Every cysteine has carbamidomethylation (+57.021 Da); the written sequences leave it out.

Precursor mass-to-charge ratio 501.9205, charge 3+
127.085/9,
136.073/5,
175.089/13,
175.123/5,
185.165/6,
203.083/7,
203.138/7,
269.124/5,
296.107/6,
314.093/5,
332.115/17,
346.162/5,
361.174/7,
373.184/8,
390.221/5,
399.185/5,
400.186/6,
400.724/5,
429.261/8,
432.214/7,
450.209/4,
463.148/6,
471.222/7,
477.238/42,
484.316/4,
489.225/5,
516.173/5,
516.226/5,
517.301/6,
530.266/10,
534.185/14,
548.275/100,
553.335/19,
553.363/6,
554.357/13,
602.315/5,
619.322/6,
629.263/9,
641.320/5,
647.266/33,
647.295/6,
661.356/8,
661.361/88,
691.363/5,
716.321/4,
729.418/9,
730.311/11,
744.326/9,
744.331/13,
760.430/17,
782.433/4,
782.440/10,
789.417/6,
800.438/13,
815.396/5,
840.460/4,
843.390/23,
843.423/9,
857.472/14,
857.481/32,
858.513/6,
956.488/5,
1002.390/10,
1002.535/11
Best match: AMESDIPVIASNTR
Conf.: very strong
Molecular formula: C62H106N18O23S | Theoretical neutral mass: 1502.7399 Da | Precursor error: -0.1 ppm | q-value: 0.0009 | Order not fixed by the main ion series: A1-M2, E3-D5, S11-R14
Identified fragments: 548.275 y5; 661.361 y6; 477.238 y4; 647.266 b6; 857.481 y8; 843.390 b8; 760.430 y7; 534.185 b5; 175.089 a2; 530.266 y5-H2O; 744.326 b7; 629.263 b6-H2O; 373.184 y3-NH3; 203.083 b2; 463.148 int. MESD; 516.173 b5-H2O; 815.396 a8; 956.488 b9; 716.321 a7; 840.460 y8-NH3

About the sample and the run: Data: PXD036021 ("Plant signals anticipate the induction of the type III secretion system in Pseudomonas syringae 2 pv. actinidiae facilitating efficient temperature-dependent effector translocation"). Sample: Pseudomonas syringae. Proteolysis: trypsin. MS/MS acquired on TripleTOF 5600.